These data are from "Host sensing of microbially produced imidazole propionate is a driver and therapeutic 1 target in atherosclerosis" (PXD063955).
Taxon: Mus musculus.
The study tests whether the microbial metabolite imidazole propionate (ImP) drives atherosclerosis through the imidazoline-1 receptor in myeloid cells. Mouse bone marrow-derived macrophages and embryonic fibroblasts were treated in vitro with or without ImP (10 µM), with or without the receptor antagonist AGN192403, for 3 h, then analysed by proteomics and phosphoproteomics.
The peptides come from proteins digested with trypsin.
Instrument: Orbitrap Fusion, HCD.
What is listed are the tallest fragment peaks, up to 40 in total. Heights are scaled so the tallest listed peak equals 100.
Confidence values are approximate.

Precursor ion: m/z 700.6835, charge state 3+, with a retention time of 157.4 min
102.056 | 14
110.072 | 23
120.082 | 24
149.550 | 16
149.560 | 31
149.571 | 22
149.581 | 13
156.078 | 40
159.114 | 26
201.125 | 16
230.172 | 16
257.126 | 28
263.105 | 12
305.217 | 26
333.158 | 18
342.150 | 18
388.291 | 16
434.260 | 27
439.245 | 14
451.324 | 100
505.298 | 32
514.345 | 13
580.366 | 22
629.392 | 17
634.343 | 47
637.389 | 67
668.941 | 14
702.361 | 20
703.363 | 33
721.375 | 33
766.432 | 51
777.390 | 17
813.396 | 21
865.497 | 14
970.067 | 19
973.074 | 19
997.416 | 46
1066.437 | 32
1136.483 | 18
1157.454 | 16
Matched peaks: y_1 = 451.324 | y_3 = 637.389 | y_4 = 766.432 | a_2 = 159.114 | whole tag = 305.217 | imm(F) = 120.082 | y_2 = 580.366 | b_11 = 1136.483 | y_5 = 865.497 | imm(E) = 102.056
Peptide call: SVGDGETVEFDVVEGEK[TMTpro] (confidence 90%)
Modifications: a TMTpro tag on K17; Calculated monoisotopic mass: 2099.0231 Da; Matched intensity: 34%; Backbone bonds with an ion: 6 of 16; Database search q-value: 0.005; Stretches of unproven order: S1-D11